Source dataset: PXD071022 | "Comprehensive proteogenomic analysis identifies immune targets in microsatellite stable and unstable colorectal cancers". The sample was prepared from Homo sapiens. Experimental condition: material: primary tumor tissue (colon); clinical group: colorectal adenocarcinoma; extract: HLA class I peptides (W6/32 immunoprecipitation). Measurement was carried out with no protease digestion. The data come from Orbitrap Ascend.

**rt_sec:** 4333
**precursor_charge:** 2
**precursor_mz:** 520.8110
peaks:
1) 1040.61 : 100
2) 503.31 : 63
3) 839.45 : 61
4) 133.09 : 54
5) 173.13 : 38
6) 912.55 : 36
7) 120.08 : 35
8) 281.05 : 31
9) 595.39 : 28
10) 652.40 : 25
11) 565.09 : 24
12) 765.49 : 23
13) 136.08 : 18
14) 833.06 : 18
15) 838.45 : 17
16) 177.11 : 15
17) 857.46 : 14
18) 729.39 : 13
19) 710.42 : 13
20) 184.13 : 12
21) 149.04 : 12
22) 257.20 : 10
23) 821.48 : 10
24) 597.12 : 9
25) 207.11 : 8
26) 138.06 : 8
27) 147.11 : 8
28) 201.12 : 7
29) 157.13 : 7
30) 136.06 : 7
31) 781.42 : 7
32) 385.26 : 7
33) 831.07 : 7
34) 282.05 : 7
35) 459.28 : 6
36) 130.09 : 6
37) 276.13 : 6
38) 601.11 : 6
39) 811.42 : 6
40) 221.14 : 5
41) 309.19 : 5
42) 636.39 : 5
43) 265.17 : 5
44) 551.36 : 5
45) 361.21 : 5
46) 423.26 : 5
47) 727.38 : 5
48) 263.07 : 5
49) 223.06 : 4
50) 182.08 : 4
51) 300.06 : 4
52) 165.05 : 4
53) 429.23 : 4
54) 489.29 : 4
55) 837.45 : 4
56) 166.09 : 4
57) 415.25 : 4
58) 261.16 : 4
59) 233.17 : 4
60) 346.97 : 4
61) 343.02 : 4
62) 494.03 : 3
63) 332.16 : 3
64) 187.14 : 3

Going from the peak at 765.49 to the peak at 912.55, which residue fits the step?
The gap amounts to 147.06; the matching residue is phenylalanine (F) at residue mass 147.07.

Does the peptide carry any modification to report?
Nope.

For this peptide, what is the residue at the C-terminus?
Lysine, i.e. K.

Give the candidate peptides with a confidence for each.
GAFLTKYLK
Confidence: 99%

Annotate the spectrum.
147.11 -> y1 +K, 423.26 -> y3 +YL, 551.36 -> y4 +K, 652.40 -> y5 +T, 765.49 -> y6 +L, 912.55 -> y7 +F, 276.13 -> b3 +GAF, 781.42 -> b7, 130.09 -> y1-NH3, 1040.61 -> parent, 120.08 -> imm(F), 136.08 -> imm(Y)